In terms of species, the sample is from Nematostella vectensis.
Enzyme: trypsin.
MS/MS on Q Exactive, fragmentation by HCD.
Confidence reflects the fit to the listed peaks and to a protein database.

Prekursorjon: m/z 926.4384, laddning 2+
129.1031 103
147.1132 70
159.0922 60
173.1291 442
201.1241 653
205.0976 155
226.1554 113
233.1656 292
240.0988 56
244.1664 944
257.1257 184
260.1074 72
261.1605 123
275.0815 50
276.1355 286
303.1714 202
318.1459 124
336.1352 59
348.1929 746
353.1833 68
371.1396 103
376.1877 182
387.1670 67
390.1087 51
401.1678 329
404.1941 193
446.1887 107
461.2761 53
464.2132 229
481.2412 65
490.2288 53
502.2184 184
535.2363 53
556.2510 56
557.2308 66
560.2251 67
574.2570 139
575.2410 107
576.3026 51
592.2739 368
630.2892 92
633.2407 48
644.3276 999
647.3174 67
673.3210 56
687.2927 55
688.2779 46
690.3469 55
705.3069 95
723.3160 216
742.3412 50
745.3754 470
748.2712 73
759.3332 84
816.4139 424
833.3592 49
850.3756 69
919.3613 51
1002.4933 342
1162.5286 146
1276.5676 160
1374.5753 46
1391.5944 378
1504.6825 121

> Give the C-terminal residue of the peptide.
Lysine, written K.

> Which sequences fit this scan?
SLFIDNC[Carbamidomethyl]WATPTSDPK (confident, 99%)

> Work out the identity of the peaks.
147.1132: y(1); 244.1664: y(2); 644.3276: y(6); 745.3754: y(7); 816.4139: y(8); 1002.4933: y(9); 1162.5286: y(10); 1276.5676: y(11); 1391.5944: y(12); 1504.6825: y(13); 201.1241: b(2); 348.1929: b(3); 461.2761: b(4); 576.3026: b(5); 690.3469: b(6); 850.3756: b(7); 129.1031: y(1)-18; 226.1554: y(2)-18; 1374.5753: y(12)-17; 687.2927: y(12)-18^2+; 673.3210: b(6)-17; 833.3592: b(7)-17; 173.1291: a(2); 233.1656: LF-28 internal; 261.1605: LF internal; 275.0815: NC[Carbamidomethyl] internal; 376.1877: FID internal; 390.1087: DNC[Carbamidomethyl] internal; 401.1678: PTSD internal; 490.2288: FIDN internal; 159.0922: immonium W

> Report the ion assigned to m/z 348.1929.
The ion b(3) accounts for m/z 348.1929: the first 3 residues (SLF), charge 1+.